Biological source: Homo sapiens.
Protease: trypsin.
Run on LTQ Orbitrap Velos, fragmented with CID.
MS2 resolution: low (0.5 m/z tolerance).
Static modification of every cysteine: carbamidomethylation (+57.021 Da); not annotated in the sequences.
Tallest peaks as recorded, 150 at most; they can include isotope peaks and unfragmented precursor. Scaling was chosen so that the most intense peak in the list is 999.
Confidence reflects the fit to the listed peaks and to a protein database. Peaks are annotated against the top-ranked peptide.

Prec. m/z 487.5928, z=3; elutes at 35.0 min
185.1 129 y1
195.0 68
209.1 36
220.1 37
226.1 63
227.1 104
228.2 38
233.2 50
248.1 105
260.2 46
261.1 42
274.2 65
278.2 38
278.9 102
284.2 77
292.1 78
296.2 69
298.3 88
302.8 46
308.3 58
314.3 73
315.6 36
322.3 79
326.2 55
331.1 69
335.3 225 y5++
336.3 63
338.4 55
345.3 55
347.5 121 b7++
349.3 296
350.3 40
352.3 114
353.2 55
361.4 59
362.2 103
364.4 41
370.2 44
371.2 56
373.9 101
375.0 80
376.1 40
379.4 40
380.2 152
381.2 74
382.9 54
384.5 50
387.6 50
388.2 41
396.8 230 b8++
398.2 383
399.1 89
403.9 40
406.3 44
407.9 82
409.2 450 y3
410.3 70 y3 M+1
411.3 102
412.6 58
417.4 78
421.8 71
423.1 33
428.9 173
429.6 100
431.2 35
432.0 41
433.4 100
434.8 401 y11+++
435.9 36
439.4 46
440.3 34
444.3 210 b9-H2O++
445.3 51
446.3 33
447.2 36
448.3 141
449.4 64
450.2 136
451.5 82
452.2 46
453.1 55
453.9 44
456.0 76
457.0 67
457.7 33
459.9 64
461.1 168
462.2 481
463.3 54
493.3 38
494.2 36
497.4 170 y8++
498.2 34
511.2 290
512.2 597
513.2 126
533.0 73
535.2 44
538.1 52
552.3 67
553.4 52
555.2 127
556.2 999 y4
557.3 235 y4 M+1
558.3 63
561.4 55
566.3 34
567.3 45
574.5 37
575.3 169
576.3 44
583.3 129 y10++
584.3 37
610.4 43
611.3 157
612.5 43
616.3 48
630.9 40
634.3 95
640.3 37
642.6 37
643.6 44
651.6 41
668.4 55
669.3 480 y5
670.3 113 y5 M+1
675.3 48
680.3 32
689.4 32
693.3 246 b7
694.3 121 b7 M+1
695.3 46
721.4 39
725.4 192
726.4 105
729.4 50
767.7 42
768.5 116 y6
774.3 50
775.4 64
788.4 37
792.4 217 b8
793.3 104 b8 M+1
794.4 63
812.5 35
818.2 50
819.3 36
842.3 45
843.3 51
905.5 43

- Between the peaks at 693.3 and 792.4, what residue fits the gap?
  The step is 99.1; valine (V) has residue mass 99.1 and matches it.

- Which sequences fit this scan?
  ASHTAPQVLFSHR[+10.0083]
Probability correct: 99%

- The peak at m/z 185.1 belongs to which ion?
  The ion at m/z 185.1 is y1, corresponding to the last residue (R), charge 1+.

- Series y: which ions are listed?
  y1, y3, y4, y5, y6, y8, y10 and y11.